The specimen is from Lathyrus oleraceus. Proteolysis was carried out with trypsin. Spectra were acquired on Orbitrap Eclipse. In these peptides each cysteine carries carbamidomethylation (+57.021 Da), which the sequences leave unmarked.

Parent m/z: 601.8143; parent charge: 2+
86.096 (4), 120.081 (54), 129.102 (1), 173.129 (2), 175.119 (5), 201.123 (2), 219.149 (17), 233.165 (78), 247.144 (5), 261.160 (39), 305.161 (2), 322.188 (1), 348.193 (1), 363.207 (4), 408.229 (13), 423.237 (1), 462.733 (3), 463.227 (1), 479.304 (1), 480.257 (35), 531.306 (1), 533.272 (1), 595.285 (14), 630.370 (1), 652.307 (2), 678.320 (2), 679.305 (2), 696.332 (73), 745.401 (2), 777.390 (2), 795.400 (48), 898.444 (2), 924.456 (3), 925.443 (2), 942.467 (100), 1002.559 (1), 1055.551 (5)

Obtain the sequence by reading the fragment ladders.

At charge 2+, a precursor m/z of 601.8143 gives a neutral mass of 1201.614 Da.

y series read C-terminus first; origin at water plus a proton (19.018):
y1 175.119: +156.101 = R
y2 322.188: +147.069 = F
y3 423.237: +101.049 = T
y4 480.257: +57.020 = G
y5 595.285: +115.028 = D
y6 696.332: +101.047 = T
y7 795.400: +99.068 = V
y8 942.467: +147.067 = F
y9 1055.551: +113.084 = L/I
The last y ion falls 147.07 short of MH+, which corresponds to F

b ions, from the N-terminus, starting at a proton (1.007):
b2 261.160: +260.153 = possibly F + L/I (order not shown)
b3 408.229: +147.069 = F

It matches FLFVTDGTFR, which is 1201.613 Da by calculation. Caveat: nothing in these steps tells L from I.

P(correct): 99%
Explained peaks: immonium L/I (86.096); immonium F (120.081); int VT-CO (173.129); y(1) (175.119); int VT (201.123); int FV-CO (219.149); a(2) (233.165); int FV (247.144); b(2) (261.160); y(2)-NH3 (305.161); y(2) (322.188); int FVT (348.193); b(3) (408.229); y(3) (423.237); y(8)-H2O^2+ (462.733); y(4)-NH3 (463.227); y(4) (480.257); y(5) (595.285); y(6)-H2O (678.320); y(6)-NH3 (679.305); y(6) (696.332); y(7)-H2O (777.390); y(7) (795.400); y(8)-H2O (924.456); y(8)-NH3 (925.443); y(8) (942.467); y(9) (1055.551)